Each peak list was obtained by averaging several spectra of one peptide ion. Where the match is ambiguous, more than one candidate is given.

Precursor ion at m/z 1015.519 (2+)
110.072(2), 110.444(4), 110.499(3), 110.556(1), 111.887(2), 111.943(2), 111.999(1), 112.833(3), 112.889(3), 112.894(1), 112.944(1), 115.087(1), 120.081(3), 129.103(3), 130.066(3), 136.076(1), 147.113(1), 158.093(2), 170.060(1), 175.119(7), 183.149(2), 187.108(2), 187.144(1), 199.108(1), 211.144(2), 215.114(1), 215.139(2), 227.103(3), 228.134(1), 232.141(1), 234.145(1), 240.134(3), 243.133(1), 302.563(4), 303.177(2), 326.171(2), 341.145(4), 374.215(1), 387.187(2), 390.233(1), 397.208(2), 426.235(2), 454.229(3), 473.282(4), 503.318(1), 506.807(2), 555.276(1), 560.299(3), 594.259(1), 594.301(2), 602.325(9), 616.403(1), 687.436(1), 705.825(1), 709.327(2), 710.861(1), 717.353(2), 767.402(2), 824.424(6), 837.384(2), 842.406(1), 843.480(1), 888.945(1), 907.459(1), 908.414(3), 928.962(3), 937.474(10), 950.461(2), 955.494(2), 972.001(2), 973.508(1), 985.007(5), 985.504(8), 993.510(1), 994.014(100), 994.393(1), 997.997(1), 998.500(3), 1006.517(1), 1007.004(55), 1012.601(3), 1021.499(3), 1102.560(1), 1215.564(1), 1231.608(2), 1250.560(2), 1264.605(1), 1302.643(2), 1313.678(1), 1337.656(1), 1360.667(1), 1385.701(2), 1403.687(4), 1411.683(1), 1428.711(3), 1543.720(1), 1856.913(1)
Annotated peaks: imm(F) at 120.081, y1-NH3 at 158.093, y1 at 175.119, a2 at 183.149, b2 at 211.144, y2-NH3 at 215.114, y2 at 232.141, y3 at 303.177, internal PEN at 341.145, y4 at 374.215, a4 at 426.235, b4 at 454.229, y5 at 473.282, internal PENIT at 555.276, y6 at 602.325, y7 at 717.353, y17-NH3++ at 950.461, precursor-H2O++ at 1006.517, precursor-NH3++ at 1007.004, b11 at 1313.678, b12-NH3 at 1411.683, b12 at 1428.711
Possible sequences:
  LPENITAEFVR(carb)DEVAAGR: 99%
Modified residues: carbamylation on R11
Chemical formula: C87H140N26O30
Calculated mass: 2029.0229 Da
Share of listed intensity explained: 30%
Bonds covered: 9 of 17
Protein: Phosphomethylpyrimidine synthase (thiC, P30136)
Location: 194-211
Residues the ladder does not order: L1-P2, E3-N4, I5-R11

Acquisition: The origin of the sample is Escherichia coli. Fragmentation = HCD.